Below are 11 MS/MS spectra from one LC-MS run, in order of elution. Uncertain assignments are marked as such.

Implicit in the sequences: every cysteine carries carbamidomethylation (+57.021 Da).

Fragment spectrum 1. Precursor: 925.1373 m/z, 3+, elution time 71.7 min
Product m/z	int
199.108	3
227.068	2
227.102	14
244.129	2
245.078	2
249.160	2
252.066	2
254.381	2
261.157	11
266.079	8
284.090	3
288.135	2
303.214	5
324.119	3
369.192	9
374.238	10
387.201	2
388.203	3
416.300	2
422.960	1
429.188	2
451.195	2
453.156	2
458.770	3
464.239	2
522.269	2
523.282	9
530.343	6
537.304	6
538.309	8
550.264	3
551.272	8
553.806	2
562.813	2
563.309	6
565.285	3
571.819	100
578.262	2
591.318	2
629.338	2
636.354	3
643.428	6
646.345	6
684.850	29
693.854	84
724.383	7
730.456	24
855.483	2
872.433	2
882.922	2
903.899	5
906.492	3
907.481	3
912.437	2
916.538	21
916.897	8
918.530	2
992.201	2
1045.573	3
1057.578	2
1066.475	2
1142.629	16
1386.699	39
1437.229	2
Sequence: unknown

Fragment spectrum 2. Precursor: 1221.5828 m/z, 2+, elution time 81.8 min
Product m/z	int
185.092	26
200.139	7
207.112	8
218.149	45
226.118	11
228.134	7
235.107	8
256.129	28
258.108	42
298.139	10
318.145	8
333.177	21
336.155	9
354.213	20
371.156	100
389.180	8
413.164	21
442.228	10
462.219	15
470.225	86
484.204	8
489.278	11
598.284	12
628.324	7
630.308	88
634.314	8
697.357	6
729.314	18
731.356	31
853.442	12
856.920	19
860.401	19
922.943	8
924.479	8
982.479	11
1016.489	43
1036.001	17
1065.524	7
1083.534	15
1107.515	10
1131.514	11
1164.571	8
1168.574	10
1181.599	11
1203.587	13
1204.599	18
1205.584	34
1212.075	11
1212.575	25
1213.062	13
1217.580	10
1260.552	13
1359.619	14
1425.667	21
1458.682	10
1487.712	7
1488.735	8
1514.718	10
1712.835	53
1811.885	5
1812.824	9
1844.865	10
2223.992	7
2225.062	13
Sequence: AAADVQM[Oxidation]PQK[Formyl]VENGVETPAEDAK
Confidence: 40%
Alternative assignments: other, 60%
Explained peaks: {"630.308": "y6", "218.149": "y2", "1016.489": "y10", "258.108": "internal AAD", "731.356": "y7", "1212.575": "precursor-H2O++", "413.164": "internal PAED", "333.177": "y3", "860.401": "y8", "462.219": "y4", "1213.062": "precursor-NH3++", "298.139": "internal PAE", "1514.718": "y14", "484.204": "internal PAEDA", "200.139": "y2-H2O"}

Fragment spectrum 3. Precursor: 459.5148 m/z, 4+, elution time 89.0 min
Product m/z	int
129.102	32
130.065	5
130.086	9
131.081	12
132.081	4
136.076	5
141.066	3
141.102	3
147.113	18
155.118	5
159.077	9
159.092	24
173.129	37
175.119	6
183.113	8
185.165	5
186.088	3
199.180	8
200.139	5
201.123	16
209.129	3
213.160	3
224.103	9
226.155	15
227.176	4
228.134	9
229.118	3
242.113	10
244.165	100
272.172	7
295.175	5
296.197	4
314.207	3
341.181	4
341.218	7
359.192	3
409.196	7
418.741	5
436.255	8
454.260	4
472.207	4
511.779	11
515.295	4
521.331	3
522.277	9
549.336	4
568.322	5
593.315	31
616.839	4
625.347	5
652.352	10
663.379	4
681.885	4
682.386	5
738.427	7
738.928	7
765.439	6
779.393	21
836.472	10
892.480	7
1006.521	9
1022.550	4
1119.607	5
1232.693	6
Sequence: GTTVLLNLWAIHRDPK selected as M+1
Confidence: 99%
Alternative assignments: none found
Explained peaks: {"244.165": "y2", "173.129": "internal TV-CO", "129.102": "y1-H2O", "159.092": "imm W", "147.113": "y1", "201.123": "internal TV", "226.155": "y2-H2O", "131.081": "a2", "511.779": "y8++", "242.113": "b3-H2O", "652.352": "y5", "836.472": "y7", "159.077": "b2", "130.086": "y1-NH3", "522.277": "internal IHRD", "228.134": "internal LN", "199.180": "internal LL-CO", "183.113": "internal TV-H2O", "341.218": "internal LLN", "738.928": "b13++ isotope", "738.427": "b13++", "409.196": "internal HRD", "765.439": "y6", "200.139": "internal LN-CO", "682.386": "y11++ isotope", "625.347": "y10++", "568.322": "y9++", "418.741": "y7++", "185.165": "internal VL-CO", "1022.550": "y8", "227.176": "internal LL", "341.181": "b4-H2O", "296.197": "internal TVL-H2O", "681.885": "y11++", "515.295": "y4", "359.192": "b4", "213.160": "internal VL", "314.207": "internal TVL", "141.066": "b2-H2O"}

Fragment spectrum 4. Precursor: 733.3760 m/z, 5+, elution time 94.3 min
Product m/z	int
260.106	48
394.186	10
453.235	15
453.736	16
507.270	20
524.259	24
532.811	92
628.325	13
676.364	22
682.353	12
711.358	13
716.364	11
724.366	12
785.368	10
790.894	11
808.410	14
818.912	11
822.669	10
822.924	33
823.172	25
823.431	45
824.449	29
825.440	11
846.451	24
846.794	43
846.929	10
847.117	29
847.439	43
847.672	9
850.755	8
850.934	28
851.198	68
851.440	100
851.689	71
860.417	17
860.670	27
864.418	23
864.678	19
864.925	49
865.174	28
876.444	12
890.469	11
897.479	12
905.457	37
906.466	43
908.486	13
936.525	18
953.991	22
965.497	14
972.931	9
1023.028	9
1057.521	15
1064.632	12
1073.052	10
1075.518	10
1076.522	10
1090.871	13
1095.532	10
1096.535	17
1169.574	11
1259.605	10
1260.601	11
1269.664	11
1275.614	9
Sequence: CVLGAQHPEMPPVVTHNVLNDATDPILCHIRR selected as M+3
Confidence: 90%
Alternative assignments: none found
Explained peaks: {"532.811": "y8++", "260.106": "b2", "847.439": "y14++", "846.451": "y22+++", "953.991": "y16++", "676.364": "y11++", "1096.535": "y29+++", "965.497": "y25+++", "1064.632": "y8", "724.366": "y5-NH3", "790.894": "y13++", "1073.052": "y18++", "394.186": "internal GAQH"}

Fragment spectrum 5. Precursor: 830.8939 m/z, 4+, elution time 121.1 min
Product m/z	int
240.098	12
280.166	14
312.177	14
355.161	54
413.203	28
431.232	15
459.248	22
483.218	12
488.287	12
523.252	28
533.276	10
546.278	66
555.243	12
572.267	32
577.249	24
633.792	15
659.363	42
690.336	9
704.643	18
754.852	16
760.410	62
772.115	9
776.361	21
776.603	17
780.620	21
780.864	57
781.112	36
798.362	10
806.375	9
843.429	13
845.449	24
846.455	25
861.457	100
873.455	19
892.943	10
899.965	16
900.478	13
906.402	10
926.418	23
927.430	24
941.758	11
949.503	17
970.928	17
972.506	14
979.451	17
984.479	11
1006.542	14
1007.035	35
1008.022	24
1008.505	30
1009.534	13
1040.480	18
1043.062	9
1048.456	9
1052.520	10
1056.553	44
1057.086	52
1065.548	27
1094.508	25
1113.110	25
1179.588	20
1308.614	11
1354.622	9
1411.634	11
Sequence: SLPSLDSSQDWHLLESSEENGFTTLSFHR selected as M+1
Confidence: 90%
Alternative assignments: none found
Explained peaks: {"861.457": "y7", "546.278": "y4", "760.410": "y6", "659.363": "y5", "413.203": "internal PSLD", "1065.548": "y9", "927.430": "y16++", "459.248": "y3", "1179.588": "y10", "1040.480": "y27+++", "431.232": "y7++", "280.166": "b3-H2O", "312.177": "y2", "1411.634": "y24++", "533.276": "y9++", "806.375": "y14++"}

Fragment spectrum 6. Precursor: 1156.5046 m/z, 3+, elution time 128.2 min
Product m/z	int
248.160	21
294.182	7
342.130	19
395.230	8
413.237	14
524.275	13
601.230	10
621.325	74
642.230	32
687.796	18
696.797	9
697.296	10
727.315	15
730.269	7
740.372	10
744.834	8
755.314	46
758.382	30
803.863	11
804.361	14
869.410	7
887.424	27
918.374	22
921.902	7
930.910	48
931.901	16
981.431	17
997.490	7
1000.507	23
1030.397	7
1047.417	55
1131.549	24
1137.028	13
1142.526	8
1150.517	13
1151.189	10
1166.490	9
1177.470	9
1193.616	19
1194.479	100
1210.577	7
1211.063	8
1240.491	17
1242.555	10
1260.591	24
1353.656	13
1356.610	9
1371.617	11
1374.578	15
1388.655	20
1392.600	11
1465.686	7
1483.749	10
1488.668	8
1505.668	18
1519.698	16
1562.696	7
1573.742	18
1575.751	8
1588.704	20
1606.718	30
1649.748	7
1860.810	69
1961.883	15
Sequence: NTCEHIYEFPTLTPDEMQEMIEHPFETK selected as M+1
Confidence: 90%
Alternative assignments: none found
Explained peaks: {"1194.479": "b9", "621.325": "y5", "1860.810": "y15", "1047.417": "b8", "930.910": "y15++", "755.314": "b6", "642.230": "b5", "1606.718": "b13", "758.382": "y6", "887.424": "y7", "1260.591": "y10", "1131.549": "y9", "1000.507": "y8", "918.374": "b7", "248.160": "y2", "1588.704": "b13-H2O", "1388.655": "y11", "342.130": "internal PDE", "687.796": "b11-H2O++", "1505.668": "b12", "981.431": "y16++", "1519.698": "y12", "1374.578": "b11-H2O", "727.315": "a6", "804.361": "b13++ isotope", "413.237": "internal PTLT", "524.275": "y4", "1137.028": "y19++", "1392.600": "b11", "1371.617": "y11-NH3", "803.863": "b13++", "697.296": "b11++ isotope", "601.230": "internal PDEMQ", "740.372": "y6-H2O", "1356.610": "y22++", "1177.470": "b9-NH3", "696.797": "b11++", "1166.490": "a9", "744.834": "b12-NH3++", "730.269": "internal PDEMQE", "869.410": "y7-H2O", "1030.397": "b8-NH3", "921.902": "y15-H2O++"}

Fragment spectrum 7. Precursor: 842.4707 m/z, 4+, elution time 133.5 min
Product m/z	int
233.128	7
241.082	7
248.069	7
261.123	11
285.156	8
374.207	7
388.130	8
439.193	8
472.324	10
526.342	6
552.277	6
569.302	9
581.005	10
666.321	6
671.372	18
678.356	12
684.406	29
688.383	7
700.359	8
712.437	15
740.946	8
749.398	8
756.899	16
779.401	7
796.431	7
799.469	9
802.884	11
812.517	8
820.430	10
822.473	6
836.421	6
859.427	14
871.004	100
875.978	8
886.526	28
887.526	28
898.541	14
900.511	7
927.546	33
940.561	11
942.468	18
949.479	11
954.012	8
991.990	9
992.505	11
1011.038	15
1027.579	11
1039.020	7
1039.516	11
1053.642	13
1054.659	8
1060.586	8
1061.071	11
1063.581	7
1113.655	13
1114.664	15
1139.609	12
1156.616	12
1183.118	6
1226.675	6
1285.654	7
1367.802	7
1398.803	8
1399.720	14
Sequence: KGQVLSVSVEEENIIPYITNVLQKPDLALR selected as M+1
Confidence: 99%
Alternative assignments: none found
Explained peaks: {"871.004": "y15++", "927.546": "y16++", "684.406": "y6", "756.899": "b14++", "712.437": "b7", "898.541": "b9", "1399.720": "b13", "1053.642": "y9", "1156.616": "b11", "940.561": "y8", "261.123": "internal PY", "1027.579": "b10", "472.324": "y4", "581.005": "y15+++", "799.469": "b8", "740.946": "y13++", "700.359": "b13++", "285.156": "internal GQV", "233.128": "internal PY-CO", "374.207": "internal IPY", "1367.802": "y12", "1285.654": "b12", "822.473": "y14++"}

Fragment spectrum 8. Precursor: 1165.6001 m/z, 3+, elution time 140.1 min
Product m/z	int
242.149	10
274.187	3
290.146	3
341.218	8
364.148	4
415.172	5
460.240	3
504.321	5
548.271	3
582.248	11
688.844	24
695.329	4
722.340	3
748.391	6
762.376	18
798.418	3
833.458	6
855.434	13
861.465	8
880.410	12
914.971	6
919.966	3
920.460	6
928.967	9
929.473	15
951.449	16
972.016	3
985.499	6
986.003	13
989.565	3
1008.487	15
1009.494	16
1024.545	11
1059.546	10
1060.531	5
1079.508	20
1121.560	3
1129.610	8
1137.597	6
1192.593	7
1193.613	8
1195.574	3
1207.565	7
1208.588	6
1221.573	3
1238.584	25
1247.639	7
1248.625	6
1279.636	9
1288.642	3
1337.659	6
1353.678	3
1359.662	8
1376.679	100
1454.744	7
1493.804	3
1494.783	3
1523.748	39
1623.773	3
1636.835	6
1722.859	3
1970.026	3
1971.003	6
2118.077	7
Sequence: KVYIEDLKEEFVTDFIFPSLQANAIYEDR selected as M+2
Confidence: 90%
Alternative assignments: none found
Explained peaks: {"1376.679": "y12", "1523.748": "y13", "688.844": "y12++", "1079.508": "y9", "762.376": "y13++", "951.449": "y8", "929.473": "b15++ isotope", "855.434": "b14++", "986.003": "b16++ isotope", "880.410": "y7", "582.248": "y4", "242.149": "internal LQ", "1279.636": "y11", "928.967": "b15++", "861.465": "b7", "1359.662": "y12-NH3", "1247.639": "b10", "1192.593": "y10", "1636.835": "y14", "920.460": "b15-NH3++", "748.391": "b6", "985.499": "b16++", "504.321": "b4", "364.148": "internal TDF", "695.329": "y5", "919.966": "b15-H2O++", "989.565": "b8", "290.146": "y2", "1493.804": "b12", "1970.026": "b16"}

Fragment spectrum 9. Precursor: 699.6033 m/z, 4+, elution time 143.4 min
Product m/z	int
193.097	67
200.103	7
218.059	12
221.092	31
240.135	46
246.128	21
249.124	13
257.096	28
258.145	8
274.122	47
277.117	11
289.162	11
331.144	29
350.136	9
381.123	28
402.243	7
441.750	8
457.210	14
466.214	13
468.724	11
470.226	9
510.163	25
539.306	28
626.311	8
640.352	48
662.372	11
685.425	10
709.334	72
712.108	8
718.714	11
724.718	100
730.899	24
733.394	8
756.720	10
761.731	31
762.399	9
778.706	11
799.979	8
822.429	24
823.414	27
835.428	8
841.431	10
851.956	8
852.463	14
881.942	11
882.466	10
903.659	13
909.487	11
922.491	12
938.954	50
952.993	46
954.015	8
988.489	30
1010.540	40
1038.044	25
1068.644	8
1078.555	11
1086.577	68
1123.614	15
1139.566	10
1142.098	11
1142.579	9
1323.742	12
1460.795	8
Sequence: LCGYEPGLSDELHSILQELTHLNR selected as M+1
Confidence: 99%
Alternative assignments: none found
Explained peaks: {"724.718": "y19+++", "1086.577": "y19++", "193.097": "internal GY-CO", "640.352": "y5", "274.122": "b2", "952.993": "y16++", "240.135": "internal GLS-H2O", "1010.540": "y8", "221.092": "internal GY", "331.144": "b3", "381.123": "internal CGY", "539.306": "y4", "510.163": "internal CGYE", "1038.044": "y18++", "730.899": "y12++", "246.128": "a2", "1123.614": "y9", "852.463": "y14++ isotope", "1323.742": "y11", "218.059": "internal CG", "662.372": "y11++", "909.487": "y15++", "1142.098": "y20-H2O++", "289.162": "y2", "882.466": "y7", "1142.579": "y20-NH3++", "470.226": "internal PGLSD", "350.136": "internal GYE", "258.145": "internal GLS", "1460.795": "y12", "851.956": "y14++", "441.750": "y7++", "402.243": "y3"}

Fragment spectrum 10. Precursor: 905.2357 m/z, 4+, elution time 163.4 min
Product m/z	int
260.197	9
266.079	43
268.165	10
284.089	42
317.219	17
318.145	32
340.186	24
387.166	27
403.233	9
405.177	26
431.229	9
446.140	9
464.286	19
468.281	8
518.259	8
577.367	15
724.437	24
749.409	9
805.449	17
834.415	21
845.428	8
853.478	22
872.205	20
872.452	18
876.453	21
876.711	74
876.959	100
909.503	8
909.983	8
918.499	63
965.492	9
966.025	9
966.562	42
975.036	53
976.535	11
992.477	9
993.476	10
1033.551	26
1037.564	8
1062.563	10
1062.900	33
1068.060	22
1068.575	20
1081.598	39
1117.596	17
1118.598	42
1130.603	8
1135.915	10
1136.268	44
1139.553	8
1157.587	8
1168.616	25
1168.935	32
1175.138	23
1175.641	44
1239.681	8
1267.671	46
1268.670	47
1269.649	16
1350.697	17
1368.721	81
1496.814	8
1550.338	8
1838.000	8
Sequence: LPGYSPETFFKLTADLPELKTWDLEFLFGIK selected as M+2
Confidence: 99%
Alternative assignments: none found
Explained peaks: {"876.959": "y30++++ 2nd isotope", "1368.721": "y11", "876.711": "y30++++ isotope", "918.499": "y15++", "975.036": "y16++", "1268.670": "y10 isotope", "1267.671": "y10", "1175.641": "b21++ isotope", "1118.598": "y19++", "966.562": "y8", "1081.598": "y9", "1062.900": "y27+++ isotope", "318.145": "internal PGY", "1033.551": "y26+++", "405.177": "internal PGYS", "724.437": "y6", "340.186": "internal LPE", "1175.138": "b21++", "853.478": "y7", "1068.060": "y18++", "876.453": "y30++++", "834.415": "b15++", "464.286": "y4", "805.449": "y13++", "1350.697": "y11-H2O", "317.219": "y3", "577.367": "y5", "1135.915": "y29+++", "993.476": "b9 isotope", "1062.563": "y27+++", "268.165": "b3", "431.229": "b4", "260.197": "y2", "403.233": "a4", "966.025": "y16-H2O++", "992.477": "b9", "468.281": "internal PELK", "909.983": "y15-NH3++", "1139.553": "b10", "909.503": "y15-H2O++", "1496.814": "y12", "518.259": "b5"}

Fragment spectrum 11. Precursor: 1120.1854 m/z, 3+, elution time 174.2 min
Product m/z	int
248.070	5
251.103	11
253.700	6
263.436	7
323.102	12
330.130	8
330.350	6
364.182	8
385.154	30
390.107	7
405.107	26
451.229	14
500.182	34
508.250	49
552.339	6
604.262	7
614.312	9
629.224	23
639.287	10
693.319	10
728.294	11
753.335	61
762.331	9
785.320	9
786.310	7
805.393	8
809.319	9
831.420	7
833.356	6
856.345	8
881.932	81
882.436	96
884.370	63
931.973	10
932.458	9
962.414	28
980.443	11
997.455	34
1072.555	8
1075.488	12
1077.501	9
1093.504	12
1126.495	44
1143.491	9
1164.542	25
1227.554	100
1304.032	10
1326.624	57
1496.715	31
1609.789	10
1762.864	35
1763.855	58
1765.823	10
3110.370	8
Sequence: SYIEEAESALATGTEYEGLVTEIM[Oxidation]NMGFER selected as M+2
Confidence: 90%
Alternative assignments: none found
Explained peaks: {"753.335": "y6", "508.250": "y4", "962.414": "b9-H2O", "1164.542": "b11", "451.229": "y3", "1093.504": "b10", "1075.488": "b10-H2O", "251.103": "b2", "639.287": "y5", "693.319": "b6", "330.130": "internal EEA", "364.182": "b3", "604.262": "b5-H2O"}

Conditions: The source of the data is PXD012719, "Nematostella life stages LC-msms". The sample under study is from Nematostella vectensis. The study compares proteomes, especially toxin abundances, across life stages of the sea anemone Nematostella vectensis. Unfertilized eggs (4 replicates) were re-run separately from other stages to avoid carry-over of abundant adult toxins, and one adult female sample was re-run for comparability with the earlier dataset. Digested with trypsin. Measured on Q Exactive (HCD).